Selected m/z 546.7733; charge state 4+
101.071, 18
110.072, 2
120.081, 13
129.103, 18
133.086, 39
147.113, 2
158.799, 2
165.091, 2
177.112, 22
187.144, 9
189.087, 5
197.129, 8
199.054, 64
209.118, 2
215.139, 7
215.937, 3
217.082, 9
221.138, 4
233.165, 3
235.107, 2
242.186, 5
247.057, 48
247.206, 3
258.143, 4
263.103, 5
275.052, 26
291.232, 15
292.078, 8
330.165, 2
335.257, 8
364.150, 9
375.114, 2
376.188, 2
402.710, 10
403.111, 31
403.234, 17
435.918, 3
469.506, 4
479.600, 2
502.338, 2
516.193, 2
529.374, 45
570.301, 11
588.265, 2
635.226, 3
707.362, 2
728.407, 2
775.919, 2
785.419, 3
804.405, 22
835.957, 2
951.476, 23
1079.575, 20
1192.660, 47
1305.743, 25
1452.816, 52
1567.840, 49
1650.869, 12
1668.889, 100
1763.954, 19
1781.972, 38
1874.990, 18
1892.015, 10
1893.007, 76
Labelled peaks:
* 147.113 = y1 +K
* 570.301 = y5
* 707.362 = y6 +H
* 804.405 = y7 +P
* 402.710 = y7 2+
* 951.476 = y8 +F
* 1079.575 = y9 +K
* 1192.660 = y10 +L
* 1305.743 = y11 +I
* 435.918 = y11 3+
* 1452.816 = y12 +F
* 1567.840 = y13 +D
* 1668.889 = y14 +T
* 1781.972 = y15 +L
* 1893.007 = y16 +Q[Ammonia-loss]
* 292.078 = b2 +C[Carbamidomethyl]M
* 403.111 = b3 +Q[Ammonia-loss]
* 516.193 = b4 +L
* 129.103 = y1-H2O
* 258.143 = y2-NH3
* 1650.869 = y14-H2O
* 1763.954 = y15-H2O
* 1874.990 = y16-H2O
* 375.114 = a3
* 187.144 = internal LT-CO
* 189.087 = internal TD-CO
* 197.129 = internal LT-H2O
* 215.139 = internal LT
* 217.082 = internal TD
* 235.107 = internal DF-CO
* 242.186 = internal LK
* 263.103 = internal DF
* 330.165 = internal LTD
* 364.150 = internal TDF
* 376.188 = internal DFI
* 502.338 = internal FILK
* 101.071 = Q immonium
* 110.072 = H immonium
* 120.081 = F immonium
Potential peptides:
  C[Carbamidomethyl]MQ[Ammonia-loss]LTDFILKFPHSAHQK - 75%
Neutral mass: 2183.064 Da

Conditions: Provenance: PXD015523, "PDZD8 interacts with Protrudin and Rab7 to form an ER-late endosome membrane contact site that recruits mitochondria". This sample is of Homo sapiens origin. Sample conditions: strain: HCT116; material: cells; treatment: DSP crosslinking; extract: immunoprecipitation, on-bead tryptic digest. Proteolytic enzyme: trypsin. Spectra were acquired on Q Exactive Plus. The software merged each recognised isotope cluster into one peak at charge 1.